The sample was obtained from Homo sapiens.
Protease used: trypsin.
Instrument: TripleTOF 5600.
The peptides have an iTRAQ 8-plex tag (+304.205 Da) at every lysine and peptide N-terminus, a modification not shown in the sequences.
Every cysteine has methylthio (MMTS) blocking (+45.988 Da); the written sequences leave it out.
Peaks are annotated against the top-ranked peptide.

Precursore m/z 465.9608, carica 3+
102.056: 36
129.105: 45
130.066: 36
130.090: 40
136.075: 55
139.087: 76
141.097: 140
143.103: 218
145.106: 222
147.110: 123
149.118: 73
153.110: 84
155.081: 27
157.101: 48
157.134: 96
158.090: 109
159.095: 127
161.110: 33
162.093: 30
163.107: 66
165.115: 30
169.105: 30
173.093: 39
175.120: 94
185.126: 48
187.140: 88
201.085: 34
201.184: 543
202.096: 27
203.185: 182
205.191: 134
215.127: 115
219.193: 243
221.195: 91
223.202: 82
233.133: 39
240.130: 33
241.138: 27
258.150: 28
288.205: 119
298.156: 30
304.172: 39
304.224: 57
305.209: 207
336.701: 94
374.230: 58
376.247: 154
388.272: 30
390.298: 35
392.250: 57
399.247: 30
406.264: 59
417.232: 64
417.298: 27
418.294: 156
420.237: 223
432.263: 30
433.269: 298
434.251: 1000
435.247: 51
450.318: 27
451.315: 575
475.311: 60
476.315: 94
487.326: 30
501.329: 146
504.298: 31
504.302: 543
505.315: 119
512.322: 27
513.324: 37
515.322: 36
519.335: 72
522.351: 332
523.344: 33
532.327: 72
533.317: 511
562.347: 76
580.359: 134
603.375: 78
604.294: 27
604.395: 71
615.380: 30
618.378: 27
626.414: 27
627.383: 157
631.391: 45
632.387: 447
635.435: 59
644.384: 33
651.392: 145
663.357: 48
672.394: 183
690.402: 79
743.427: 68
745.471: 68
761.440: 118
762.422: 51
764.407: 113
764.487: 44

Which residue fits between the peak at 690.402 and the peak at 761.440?
Between the peaks lies a gap of 71.038, matching alanine (A), for which the residue mass is 71.037.

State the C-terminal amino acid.
That is lysine (K).

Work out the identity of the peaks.
ion	m/z
cleaved tag	305.209
b1	376.247
b2	433.269
y1	451.315
a3	476.315
b3	504.302
y2	522.351
b4	603.375
y3	635.435
b5-H2O	672.394
b5	690.402
b6-H2O	743.427
b6	761.440

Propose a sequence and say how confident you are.
AGAVSALAK 90%; alternatively EVVLAEK 5%

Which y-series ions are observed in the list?
y1, y2 and y3.

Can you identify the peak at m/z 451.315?
Peak m/z 451.315 -> y1: the last residue (K), charge 1+.

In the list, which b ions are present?
b1, b2, b3, b4, b5 and b6.